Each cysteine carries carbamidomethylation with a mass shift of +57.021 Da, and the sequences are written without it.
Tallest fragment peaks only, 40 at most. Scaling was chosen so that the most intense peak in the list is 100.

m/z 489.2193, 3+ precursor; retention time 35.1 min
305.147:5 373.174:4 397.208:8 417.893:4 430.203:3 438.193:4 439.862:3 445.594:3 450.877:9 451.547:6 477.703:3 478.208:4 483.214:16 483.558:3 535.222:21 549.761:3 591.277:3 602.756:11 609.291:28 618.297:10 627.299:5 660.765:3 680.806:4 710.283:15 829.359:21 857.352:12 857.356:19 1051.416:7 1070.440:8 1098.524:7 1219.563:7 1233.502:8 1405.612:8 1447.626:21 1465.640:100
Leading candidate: DDHREGFPDYSK 99%
Mods: none
Elemental formula: C63H88N18O23
Backbone bonds with an ion: 7 of 11
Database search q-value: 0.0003
Neutral mass: 1464.636 Da
Order not fixed by the main ion series: R4-G6, Y10-K12
Annotated peaks:
y(5)^2: 305.147
y(3): 397.208
y(11)^3: 450.877
b(8)^2: 477.703
parent-H2O^3: 483.214
b(9)^2: 535.222
y(9)^2: 549.761
y(5)-H2O: 591.277
y(5): 609.291
y(10)^2: 618.297
b(6): 710.283
a(7): 829.359
b(7): 857.352
b(9)-H2O: 1051.416
y(9): 1098.524
parent: 1465.640

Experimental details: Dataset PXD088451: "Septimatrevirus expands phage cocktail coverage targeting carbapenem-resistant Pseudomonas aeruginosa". The proteins were cleaved with trypsin. Mass spectrometer used: timsTOF HT.